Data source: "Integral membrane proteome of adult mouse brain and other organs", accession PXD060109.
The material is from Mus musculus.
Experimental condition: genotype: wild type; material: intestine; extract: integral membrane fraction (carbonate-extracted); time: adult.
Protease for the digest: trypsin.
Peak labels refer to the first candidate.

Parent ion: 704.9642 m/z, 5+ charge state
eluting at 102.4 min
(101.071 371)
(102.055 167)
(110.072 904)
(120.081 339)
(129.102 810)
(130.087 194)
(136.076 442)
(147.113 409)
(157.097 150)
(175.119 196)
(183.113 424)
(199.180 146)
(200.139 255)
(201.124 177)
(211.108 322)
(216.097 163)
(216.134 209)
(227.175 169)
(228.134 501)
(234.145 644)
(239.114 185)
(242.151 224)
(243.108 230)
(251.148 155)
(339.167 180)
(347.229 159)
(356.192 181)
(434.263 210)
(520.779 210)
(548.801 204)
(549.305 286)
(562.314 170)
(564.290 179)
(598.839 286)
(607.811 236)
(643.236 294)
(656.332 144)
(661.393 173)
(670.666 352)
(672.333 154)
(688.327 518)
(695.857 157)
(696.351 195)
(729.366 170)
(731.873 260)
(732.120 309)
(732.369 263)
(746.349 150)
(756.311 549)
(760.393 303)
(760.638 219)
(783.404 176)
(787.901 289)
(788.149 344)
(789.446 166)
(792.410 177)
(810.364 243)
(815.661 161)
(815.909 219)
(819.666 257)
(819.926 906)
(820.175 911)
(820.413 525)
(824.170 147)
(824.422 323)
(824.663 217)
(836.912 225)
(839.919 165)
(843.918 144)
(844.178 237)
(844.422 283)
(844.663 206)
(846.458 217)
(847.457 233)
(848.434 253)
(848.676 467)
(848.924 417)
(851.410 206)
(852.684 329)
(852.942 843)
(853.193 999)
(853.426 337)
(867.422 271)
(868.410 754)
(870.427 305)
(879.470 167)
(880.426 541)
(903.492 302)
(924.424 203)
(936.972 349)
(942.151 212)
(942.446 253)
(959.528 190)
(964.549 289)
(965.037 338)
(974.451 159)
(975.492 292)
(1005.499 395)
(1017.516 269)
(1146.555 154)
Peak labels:
- y1 +K, 147.113
- y2 +S, 234.145
- y3 +I, 347.229
- y4 +S, 434.263
- y5 +Q, 562.314
- y6 +V, 661.393
- y7 +Q, 789.446
- y8 +N, 903.492
- y9(2+) +H, 520.779
- y10(2+) +S, 564.290
- y11(2+) +S, 607.811
- y12(2+) +E, 672.333
- y15(2+) +SEL, 836.912
- y16(2+) +S, 880.426
- y17(2+) +L, 936.972
- y18(2+) +H, 1005.499
- y18(3+), 670.666
- y26(3+), 975.492
- b2 +LN, 228.134
- b3 +Q, 356.192
- y1-H2O, 129.102
- y1-NH3, 130.087
- y2-H2O, 216.134
- b2-NH3, 211.108
- b3-NH3, 339.167
- a2, 200.139
- Imm-Q, 101.071
- Imm-E, 102.055
- Imm-H, 110.072
Candidates:
1. LNQQLTSKDEQLLHLSSELESSHNQVQSISK, 99%
Modified residues: none; Molecular formula: C148H246N44O55; Theoretical neutral mass: 3519.7805 Da; Mass error: +1.2 ppm; Explained intensity: 31%; Bond coverage: 19 of 30; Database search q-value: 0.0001; Source protein: Golgb1 protein (Golgb1, B2RWW2)